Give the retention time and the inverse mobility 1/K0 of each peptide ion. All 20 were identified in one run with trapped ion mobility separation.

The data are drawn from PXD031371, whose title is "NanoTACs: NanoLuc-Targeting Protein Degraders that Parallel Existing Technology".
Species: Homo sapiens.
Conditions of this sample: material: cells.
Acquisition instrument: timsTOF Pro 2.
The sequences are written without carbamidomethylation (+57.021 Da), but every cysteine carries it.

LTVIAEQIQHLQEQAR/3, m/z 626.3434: 82.4 min, 1/K0 0.871
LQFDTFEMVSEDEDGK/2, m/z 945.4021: 93.0 min, 1/K0 1.078
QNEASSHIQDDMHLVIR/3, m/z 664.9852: 66.3 min, 1/K0 0.886
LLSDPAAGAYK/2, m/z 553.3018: 54.0 min, 1/K0 0.852
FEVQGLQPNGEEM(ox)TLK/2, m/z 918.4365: 73.3 min, 1/K0 1.067
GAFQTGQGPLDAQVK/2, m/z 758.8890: 61.8 min, 1/K0 0.992
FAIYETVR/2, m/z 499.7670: 64.2 min, 1/K0 0.835
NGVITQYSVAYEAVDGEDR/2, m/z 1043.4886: 85.1 min, 1/K0 1.137
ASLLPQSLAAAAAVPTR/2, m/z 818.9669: 91.6 min, 1/K0 1.158
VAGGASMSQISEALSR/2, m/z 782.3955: 76.5 min, 1/K0 1.017
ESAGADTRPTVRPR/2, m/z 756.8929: 13.0 min, 1/K0 0.933
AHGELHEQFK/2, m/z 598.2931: 13.0 min, 1/K0 0.868
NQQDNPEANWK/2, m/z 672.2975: 40.7 min, 1/K0 0.911
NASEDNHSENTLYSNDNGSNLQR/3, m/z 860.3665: 45.1 min, 1/K0 0.901
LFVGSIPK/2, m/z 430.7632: 63.1 min, 1/K0 0.763
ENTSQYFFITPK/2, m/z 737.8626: 82.4 min, 1/K0 0.984
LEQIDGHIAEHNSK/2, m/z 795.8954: 37.6 min, 1/K0 1.037
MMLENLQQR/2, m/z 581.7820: 58.5 min, 1/K0 0.876
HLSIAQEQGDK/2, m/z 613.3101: 32.4 min, 1/K0 0.869
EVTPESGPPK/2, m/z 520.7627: 34.2 min, 1/K0 0.816